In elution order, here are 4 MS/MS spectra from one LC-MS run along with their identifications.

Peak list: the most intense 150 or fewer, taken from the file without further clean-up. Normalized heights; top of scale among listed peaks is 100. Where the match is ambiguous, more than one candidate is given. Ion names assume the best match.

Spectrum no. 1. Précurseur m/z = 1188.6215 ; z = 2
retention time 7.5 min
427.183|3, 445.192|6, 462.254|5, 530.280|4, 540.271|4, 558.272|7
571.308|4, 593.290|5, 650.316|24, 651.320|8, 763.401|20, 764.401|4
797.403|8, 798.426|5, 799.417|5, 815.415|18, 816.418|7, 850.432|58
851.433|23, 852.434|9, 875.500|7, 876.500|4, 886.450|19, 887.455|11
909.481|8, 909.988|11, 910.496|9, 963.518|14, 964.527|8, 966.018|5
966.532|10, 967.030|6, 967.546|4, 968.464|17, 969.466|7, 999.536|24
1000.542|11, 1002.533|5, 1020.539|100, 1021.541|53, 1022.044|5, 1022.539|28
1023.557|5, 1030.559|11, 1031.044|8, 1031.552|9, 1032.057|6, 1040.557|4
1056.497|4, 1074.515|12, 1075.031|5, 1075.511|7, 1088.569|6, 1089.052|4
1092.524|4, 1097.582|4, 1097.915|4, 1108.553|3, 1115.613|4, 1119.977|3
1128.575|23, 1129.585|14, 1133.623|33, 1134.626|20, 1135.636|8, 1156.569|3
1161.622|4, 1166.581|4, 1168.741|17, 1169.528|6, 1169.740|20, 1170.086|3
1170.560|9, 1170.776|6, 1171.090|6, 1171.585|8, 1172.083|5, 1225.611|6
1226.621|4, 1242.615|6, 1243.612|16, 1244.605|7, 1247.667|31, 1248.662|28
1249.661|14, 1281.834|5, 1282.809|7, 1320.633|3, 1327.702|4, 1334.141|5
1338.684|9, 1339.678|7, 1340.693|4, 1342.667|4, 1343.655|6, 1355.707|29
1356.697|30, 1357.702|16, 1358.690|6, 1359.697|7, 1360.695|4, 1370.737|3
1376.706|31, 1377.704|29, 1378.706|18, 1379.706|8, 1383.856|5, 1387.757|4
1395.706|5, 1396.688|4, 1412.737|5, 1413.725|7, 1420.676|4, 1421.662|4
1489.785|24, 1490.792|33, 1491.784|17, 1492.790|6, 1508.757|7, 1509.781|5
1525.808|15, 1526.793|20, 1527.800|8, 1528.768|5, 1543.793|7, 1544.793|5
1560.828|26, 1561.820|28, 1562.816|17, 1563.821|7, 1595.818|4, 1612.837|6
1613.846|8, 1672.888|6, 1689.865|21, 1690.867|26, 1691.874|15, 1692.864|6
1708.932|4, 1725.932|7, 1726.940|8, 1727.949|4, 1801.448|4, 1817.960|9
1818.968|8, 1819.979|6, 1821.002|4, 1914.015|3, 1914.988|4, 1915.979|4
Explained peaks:
y4: 462.254
y5: 593.290
y6: 650.316
y7: 763.401
y8: 850.432
y9: 963.518
y10: 1020.539
y11: 1133.623
y12: 1247.667
y13: 1376.706
y14: 1489.785
y15: 1560.828
y16: 1689.865
y17: 1817.960
y17(2+): 909.481
y18(2+): 966.018
y19(2+): 1030.559
b4: 445.192
b5: 558.272
b7: 815.415
b8: 886.450
b9: 999.536
b10: 1128.575
b11: 1242.615
b12: 1355.707
b13: 1412.737
b14: 1525.808
b15: 1612.837
b16: 1725.932
y10-H2O: 1002.533
y11-H2O: 1115.613
y13-NH3: 1359.697
y15-NH3: 1543.793
b4-H2O: 427.183
b5-H2O: 540.271
b7-H2O: 797.403
b12-NH3: 1338.684
b13-NH3: 1395.706
b15-NH3: 1595.818
a5: 530.280
a12: 1327.702
y6 13C: 651.320
y7 13C: 764.401
b7 13C: 816.418
y8 13C: 851.433
y8 13C2: 852.434
b8 13C: 887.455
y17(2+) 13C: 909.988
y17(2+) 13C2: 910.496
y9 13C: 964.527
b9 13C: 1000.542
y10 13C: 1021.541
y10 13C2: 1022.539
b10 13C: 1129.585
y11 13C: 1134.626
y11 13C2: 1135.636
b11 13C: 1243.612
b11 13C2: 1244.605
y12 13C: 1248.662
y12 13C2: 1249.661
b12-NH3 13C: 1339.678
y13-NH3 13C: 1360.695
y13 13C: 1377.704
y13 13C2: 1378.706
y13 13C3: 1379.706
y14 13C: 1490.792
y14 13C2: 1491.784
y14 13C3: 1492.790
y15-NH3 13C: 1544.793
y15 13C: 1561.820
y15 13C2: 1562.816
y15 13C3: 1563.821
b15 13C: 1613.846
y16 13C: 1690.867
y16 13C2: 1691.874
y16 13C3: 1692.864
b16 13C: 1726.940
b16 13C2: 1727.949
y17 13C: 1818.968
y17 13C2: 1819.979
Match: SLDEIKEALENIGLSLGMDLSK as its M+1 isotope - 99%
Neutral mass: 2375.228 Da (M+1 peak)

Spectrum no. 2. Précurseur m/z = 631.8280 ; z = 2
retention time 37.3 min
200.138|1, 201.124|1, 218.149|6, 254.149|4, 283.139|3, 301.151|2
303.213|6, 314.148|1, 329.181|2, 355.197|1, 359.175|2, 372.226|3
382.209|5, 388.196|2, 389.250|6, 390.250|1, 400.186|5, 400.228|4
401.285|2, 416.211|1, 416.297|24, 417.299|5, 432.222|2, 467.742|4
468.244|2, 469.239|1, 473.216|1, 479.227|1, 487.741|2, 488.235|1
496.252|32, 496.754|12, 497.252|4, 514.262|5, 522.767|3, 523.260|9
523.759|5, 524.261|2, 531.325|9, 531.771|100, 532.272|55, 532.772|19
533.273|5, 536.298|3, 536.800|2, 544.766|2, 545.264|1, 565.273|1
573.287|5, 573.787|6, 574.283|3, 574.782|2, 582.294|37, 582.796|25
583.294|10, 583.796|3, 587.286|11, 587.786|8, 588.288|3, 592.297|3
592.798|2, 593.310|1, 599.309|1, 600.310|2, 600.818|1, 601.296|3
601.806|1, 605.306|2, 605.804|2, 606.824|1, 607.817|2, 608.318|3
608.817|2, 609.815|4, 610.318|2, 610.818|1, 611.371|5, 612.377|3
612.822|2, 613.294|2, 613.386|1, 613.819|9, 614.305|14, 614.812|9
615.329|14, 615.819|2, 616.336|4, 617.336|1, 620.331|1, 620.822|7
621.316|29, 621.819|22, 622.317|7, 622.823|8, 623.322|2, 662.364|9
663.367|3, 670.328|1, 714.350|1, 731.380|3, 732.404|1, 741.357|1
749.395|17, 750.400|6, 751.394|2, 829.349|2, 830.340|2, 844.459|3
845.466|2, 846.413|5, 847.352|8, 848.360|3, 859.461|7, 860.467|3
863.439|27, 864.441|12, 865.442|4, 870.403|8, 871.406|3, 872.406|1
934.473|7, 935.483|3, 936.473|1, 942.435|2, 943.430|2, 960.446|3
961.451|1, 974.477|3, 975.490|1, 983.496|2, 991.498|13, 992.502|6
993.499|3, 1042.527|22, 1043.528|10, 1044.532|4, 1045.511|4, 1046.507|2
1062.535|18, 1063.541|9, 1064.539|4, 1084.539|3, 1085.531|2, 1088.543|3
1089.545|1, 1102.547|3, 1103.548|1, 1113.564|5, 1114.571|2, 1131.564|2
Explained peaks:
y2: 303.213
y3: 416.297
y4: 531.325
y5: 662.364
y6: 749.395
y7: 863.439
y7(2+): 432.222
y8: 934.473
y8(2+): 467.742
y9: 991.498
y9(2+): 496.252
y10: 1062.535
y10(2+): 531.771
y11(2+): 582.294
b2: 201.124
b4: 329.181
b6: 514.262
b7: 601.296
b10: 960.446
b11: 1088.543
y6-H2O: 731.380
y7-NH3: 846.413
y9-NH3: 974.477
y9-NH3(2+): 487.741
y10-NH3: 1045.511
y10-H2O(2+): 522.767
y10-NH3(2+): 523.260
y11-H2O(2+): 573.287
y11-NH3(2+): 573.787
b3-H2O: 254.149
b5-H2O: 382.209
b9-H2O: 829.349
b9-NH3: 830.340
b10-H2O: 942.435
internal-TAGA: 301.151
y3 13C: 417.299
y8(2+) 13C: 468.244
y9(2+) 13C: 496.754
y9(2+) 13C2: 497.252
y10-NH3(2+) 13C: 523.759
y10-NH3(2+) 13C2: 524.261
y10(2+) 13C: 532.272
y10(2+) 13C2: 532.772
y10(2+) 13C3: 533.273
y11(2+) 13C: 582.796
y11(2+) 13C2: 583.294
y11(2+) 13C3: 583.796
y5 13C: 663.367
y6 13C: 750.400
y7 13C: 864.441
y7 13C2: 865.442
y8 13C: 935.483
b10-H2O 13C: 943.430
b10 13C: 961.451
y9 13C: 992.502
y9 13C2: 993.499
y10-NH3 13C: 1046.507
y10 13C: 1063.541
y10 13C2: 1064.539
b11 13C: 1089.545
Match: VTAGANSMDIKR - 99%
Neutral mass: 1261.641 Da

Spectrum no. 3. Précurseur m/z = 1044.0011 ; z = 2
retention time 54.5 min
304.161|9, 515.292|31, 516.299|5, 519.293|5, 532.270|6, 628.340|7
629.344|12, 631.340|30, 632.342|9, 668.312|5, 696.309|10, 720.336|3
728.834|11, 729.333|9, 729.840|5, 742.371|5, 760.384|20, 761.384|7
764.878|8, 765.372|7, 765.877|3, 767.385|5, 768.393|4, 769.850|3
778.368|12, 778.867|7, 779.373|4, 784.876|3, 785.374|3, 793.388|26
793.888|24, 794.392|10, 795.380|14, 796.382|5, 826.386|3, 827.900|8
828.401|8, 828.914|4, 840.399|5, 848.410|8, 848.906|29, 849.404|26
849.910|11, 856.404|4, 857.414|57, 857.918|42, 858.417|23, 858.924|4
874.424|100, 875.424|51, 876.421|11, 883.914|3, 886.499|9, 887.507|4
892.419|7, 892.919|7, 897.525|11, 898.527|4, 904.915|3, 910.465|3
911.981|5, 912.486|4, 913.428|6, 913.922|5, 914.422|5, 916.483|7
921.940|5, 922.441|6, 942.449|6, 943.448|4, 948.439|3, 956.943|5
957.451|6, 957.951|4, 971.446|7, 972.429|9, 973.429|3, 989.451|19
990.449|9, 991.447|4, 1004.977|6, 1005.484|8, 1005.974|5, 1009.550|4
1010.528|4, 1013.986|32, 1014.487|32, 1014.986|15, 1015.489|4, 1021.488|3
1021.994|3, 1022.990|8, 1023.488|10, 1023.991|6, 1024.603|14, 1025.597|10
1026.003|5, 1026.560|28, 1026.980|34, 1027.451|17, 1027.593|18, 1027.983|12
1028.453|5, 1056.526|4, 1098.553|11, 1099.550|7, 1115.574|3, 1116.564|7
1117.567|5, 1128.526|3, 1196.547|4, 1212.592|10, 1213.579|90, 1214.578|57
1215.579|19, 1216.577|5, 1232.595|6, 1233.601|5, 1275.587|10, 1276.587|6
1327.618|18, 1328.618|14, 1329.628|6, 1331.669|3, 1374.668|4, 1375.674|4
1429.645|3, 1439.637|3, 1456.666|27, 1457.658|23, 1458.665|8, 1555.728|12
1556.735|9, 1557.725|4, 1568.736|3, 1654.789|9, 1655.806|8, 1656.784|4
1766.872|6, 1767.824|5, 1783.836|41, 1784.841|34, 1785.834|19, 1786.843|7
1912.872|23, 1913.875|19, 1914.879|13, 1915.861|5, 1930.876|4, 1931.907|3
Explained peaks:
y2: 304.161
y4: 532.270
y5: 631.340
y6: 760.384
y7: 874.424
y8: 989.451
y12(2+): 764.878
y13(2+): 793.388
y14(2+): 857.414
y15(2+): 921.940
b6: 696.309
b7: 795.380
b8: 942.449
b9: 1098.553
b10: 1213.579
b11: 1327.618
b12: 1456.666
b12(2+): 728.834
b13: 1555.728
b13(2+): 778.368
b14: 1654.789
b14(2+): 827.900
b15: 1783.836
b15(2+): 892.419
b16: 1912.872
b16(2+): 956.943
y6-H2O: 742.371
y7-H2O: 856.404
y8-H2O: 971.446
y8-NH3: 972.429
y9-NH3: 1128.526
y10-NH3: 1275.587
y11-NH3: 1374.668
y13-NH3: 1568.736
y13-NH3(2+): 784.876
y14-H2O(2+): 848.410
y14-NH3(2+): 848.906
y15-NH3(2+): 913.428
b10-NH3: 1196.547
b12-NH3: 1439.637
b13-NH3(2+): 769.850
b15-NH3(2+): 883.914
b16-NH3(2+): 948.439
a7: 767.385
y5 13C: 632.342
b12(2+) 13C: 729.333
b12(2+) 13C2: 729.840
y6 13C: 761.384
a7 13C: 768.393
b13(2+) 13C: 778.867
b13(2+) 13C2: 779.373
y13-NH3(2+) 13C: 785.374
y13(2+) 13C: 793.888
y13(2+) 13C2: 794.392
b7 13C: 796.382
b14(2+) 13C: 828.401
y14-NH3(2+) 13C: 849.404
y14-NH3(2+) 13C2: 849.910
y14(2+) 13C: 857.918
y14(2+) 13C2: 858.417
y14(2+) 13C3: 858.924
y7 13C: 875.424
y7 13C2: 876.421
b15(2+) 13C: 892.919
y15-NH3(2+) 13C: 913.922
y15-NH3(2+) 13C2: 914.422
y15(2+) 13C: 922.441
b8 13C: 943.448
b16(2+) 13C: 957.451
b16(2+) 13C2: 957.951
y8-NH3 13C: 973.429
y8 13C: 990.449
y8 13C2: 991.447
b9 13C: 1099.550
b10 13C: 1214.578
b10 13C2: 1215.579
b10 13C3: 1216.577
y10-NH3 13C: 1276.587
b11 13C: 1328.618
b11 13C2: 1329.628
y11-NH3 13C: 1375.674
b12 13C: 1457.658
b12 13C2: 1458.665
b13 13C: 1556.735
b15 13C: 1784.841
b15 13C2: 1785.834
b15 13C3: 1786.843
b16 13C: 1913.875
b16 13C2: 1914.879
Match: MLQ(+0.98)QGHVFRDNEVVEER - 95% or MLQQ(+0.98)GHVFRDNEVVEER - 5%
The peaks do not settle the modification site.
Neutral mass: 2085.988 Da

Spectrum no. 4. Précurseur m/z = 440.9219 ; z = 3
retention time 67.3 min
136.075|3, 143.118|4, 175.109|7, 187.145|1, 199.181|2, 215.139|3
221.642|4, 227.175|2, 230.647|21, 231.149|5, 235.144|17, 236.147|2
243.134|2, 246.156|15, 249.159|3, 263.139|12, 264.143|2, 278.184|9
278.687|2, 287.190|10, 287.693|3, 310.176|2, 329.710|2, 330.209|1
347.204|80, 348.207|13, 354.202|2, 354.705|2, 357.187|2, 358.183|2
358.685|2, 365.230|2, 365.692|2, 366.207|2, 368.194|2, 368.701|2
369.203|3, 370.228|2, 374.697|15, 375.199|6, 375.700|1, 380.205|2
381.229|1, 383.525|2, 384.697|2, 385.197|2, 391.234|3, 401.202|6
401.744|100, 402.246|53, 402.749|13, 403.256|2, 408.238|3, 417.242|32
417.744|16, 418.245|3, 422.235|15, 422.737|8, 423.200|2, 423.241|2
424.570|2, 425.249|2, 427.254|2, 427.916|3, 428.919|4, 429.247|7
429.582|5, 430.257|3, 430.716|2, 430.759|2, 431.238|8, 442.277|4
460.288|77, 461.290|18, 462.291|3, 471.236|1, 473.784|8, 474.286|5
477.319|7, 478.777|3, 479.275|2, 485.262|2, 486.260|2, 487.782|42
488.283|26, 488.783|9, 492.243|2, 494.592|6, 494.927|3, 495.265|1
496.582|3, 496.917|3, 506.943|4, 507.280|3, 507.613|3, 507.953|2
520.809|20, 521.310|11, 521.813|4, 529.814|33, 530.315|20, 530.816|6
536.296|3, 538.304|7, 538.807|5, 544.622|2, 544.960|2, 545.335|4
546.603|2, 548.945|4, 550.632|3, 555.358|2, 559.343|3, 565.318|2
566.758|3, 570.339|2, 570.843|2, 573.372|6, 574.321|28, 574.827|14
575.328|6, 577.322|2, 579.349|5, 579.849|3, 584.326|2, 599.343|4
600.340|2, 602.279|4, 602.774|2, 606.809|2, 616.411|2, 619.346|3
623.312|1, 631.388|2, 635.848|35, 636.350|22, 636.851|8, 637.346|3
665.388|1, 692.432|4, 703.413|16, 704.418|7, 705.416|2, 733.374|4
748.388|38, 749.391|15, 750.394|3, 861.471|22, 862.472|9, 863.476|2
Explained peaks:
y2: 246.156
y3: 347.204
y4: 460.288
y4(2+): 230.647
y5: 573.372
y5(2+): 287.190
y9(2+): 529.814
y10(2+): 579.349
b2: 263.139
b3: 391.234
b5: 619.346
b5(2+): 310.176
b6: 748.388
b6(2+): 374.697
b7: 861.471
b7(2+): 431.238
b8(2+): 487.782
b9(2+): 538.304
y4-H2O: 442.277
y4-H2O(2+): 221.642
y5-H2O: 555.358
y5-H2O(2+): 278.184
y9-H2O(2+): 520.809
y10-H2O(2+): 570.339
b6-H2O(2+): 365.692
b7-H2O(2+): 422.235
b8-H2O(2+): 478.777
a2: 235.144
internal-LT-CO: 187.145
internal-IL-CO: 199.181
internal-LT: 215.139
internal-IL: 227.175
internal-EI: 243.134
internal-Q(+0.98)EIL: 485.262
Imm-Y: 136.075
y4(2+) 13C: 231.149
a2 13C: 236.147
b2 13C: 264.143
y5-H2O(2+) 13C: 278.687
y5(2+) 13C: 287.693
y3 13C: 348.207
b6(2+) 13C: 375.199
b6(2+) 13C2: 375.700
b7-H2O(2+) 13C: 422.737
b7-H2O(2+) 13C2: 423.241
y4 13C: 461.290
y4 13C2: 462.291
b8-H2O(2+) 13C: 479.275
b8(2+) 13C: 488.283
b8(2+) 13C2: 488.783
y9-H2O(2+) 13C: 521.310
y9-H2O(2+) 13C2: 521.813
y9(2+) 13C: 530.315
y9(2+) 13C2: 530.816
b9(2+) 13C: 538.807
y10-H2O(2+) 13C: 570.843
y10(2+) 13C: 579.849
b6 13C: 749.391
b6 13C2: 750.394
b7 13C: 862.472
b7 13C2: 863.476
Match: YVKVQ(+0.98)EILTAR - 98%
Neutral mass: 1319.744 Da

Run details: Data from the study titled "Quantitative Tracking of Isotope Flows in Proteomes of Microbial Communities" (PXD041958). Sample conditions: organism: acid mine drainage microbial community; material: biofilm; time: time point 0; setting: laboratory bioreactor, 40 °C, aerobic. Proteolysis was carried out with trypsin. Instrument: LTQ Orbitrap Velos (fragmentation by CID).